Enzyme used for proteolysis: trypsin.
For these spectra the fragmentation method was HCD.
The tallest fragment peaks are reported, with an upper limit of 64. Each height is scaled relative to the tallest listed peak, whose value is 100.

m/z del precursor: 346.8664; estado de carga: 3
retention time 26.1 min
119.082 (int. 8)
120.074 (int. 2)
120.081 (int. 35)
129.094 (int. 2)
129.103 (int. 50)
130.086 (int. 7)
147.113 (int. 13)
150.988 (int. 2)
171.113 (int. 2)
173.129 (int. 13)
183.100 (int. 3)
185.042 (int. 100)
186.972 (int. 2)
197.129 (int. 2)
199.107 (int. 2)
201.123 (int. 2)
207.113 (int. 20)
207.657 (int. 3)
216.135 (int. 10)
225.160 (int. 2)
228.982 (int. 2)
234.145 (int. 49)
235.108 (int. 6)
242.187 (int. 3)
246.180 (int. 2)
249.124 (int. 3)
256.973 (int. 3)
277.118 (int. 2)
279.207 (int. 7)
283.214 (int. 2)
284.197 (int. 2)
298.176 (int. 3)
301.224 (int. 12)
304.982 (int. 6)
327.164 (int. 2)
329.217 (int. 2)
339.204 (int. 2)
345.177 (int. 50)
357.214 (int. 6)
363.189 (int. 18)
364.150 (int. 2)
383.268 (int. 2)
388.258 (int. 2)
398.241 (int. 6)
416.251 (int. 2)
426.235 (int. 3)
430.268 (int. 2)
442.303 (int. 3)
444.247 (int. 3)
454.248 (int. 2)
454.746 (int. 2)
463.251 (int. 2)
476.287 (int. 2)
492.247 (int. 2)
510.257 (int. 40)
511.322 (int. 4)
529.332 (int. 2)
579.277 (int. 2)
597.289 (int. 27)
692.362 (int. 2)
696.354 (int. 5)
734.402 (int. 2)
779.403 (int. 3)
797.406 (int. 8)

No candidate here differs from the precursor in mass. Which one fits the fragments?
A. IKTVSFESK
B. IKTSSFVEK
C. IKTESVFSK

A, which is IKTVSFESK.

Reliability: secure
Annotated peaks: {"147.113": "y1 +K", "234.145": "y2 +S", "363.189": "y3 +E", "510.257": "y4 +F", "597.289": "y5 +S", "696.354": "y6 +V", "797.406": "y7 +T", "463.251": "y8++ +K", "242.187": "b2 +IK", "442.303": "b4 +TV", "529.332": "b5 +S", "129.103": "y1-H2O", "130.086": "y1-NH3", "216.135": "y2-H2O", "345.177": "y3-H2O", "492.247": "y4-H2O", "579.277": "y5-H2O", "779.403": "y7-H2O", "454.248": "y8-H2O++", "454.746": "y8-NH3++", "225.160": "b2-NH3", "511.322": "b5-H2O", "173.129": "int(TV-CO)", "201.123": "int(TV)", "207.113": "int(SF-CO)", "235.108": "int(SF)", "249.124": "int(FE-CO)", "277.118": "int(FE)", "329.217": "int(KTV)", "364.150": "int(SFE)", "416.251": "int(KTVS)", "120.081": "imm. F"}